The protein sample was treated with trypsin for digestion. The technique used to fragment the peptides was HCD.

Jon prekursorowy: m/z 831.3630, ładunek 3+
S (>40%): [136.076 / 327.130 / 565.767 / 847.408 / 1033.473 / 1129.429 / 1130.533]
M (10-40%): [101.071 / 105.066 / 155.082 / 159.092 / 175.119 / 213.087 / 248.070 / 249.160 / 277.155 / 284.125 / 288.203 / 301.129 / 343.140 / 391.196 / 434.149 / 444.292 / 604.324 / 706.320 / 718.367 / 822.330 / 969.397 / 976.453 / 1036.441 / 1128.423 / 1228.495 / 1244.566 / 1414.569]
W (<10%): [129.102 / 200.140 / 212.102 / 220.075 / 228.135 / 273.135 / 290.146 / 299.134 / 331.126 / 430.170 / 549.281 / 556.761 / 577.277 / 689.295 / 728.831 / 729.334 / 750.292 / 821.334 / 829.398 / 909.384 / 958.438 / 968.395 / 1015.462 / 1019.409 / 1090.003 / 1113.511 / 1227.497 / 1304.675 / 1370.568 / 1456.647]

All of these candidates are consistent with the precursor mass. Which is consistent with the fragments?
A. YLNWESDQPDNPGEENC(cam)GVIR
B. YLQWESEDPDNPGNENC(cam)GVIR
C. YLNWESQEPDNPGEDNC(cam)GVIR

The answer is A. Matched b and y ion counts: 18 for A, 7 for B and 9 for C.

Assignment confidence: 0.99
Peak identities: y10 at 1130.533 | y9 at 1033.473 | y10(2+) at 565.767 | y7 at 847.408 | PDN internal at 327.130 | Y immonium at 136.076 | W immonium at 159.092 | y1 at 175.119 | a2 at 249.160 | y6 at 718.367 | y8 at 976.453 | PD internal at 213.087 | b2 at 277.155 | b3 at 391.196 | y5 at 604.324 | y2 at 288.203 | y11 at 1244.566 | NW internal at 301.129 | y4 at 444.292 | PGE internal at 284.125 | b8 at 1036.441 | b5 at 706.320 | PG internal at 155.082 | Q immonium at 101.071 | b8-NH3 at 1019.409 | LN internal at 228.135 | y13 at 1456.647 | NW-CO internal at 273.135 | b5-NH3 at 689.295 | b4 at 577.277 | y8-H2O at 958.438 | y7-H2O at 829.398 | y13(2+)+i at 729.334 | SDQ internal at 331.126 | LN-CO internal at 200.140 | NP internal at 212.102 | a4 at 549.281 | NWE internal at 430.170 | y9-H2O at 1015.462 | y10-H2O(2+) at 556.761 | y13(2+) at 728.831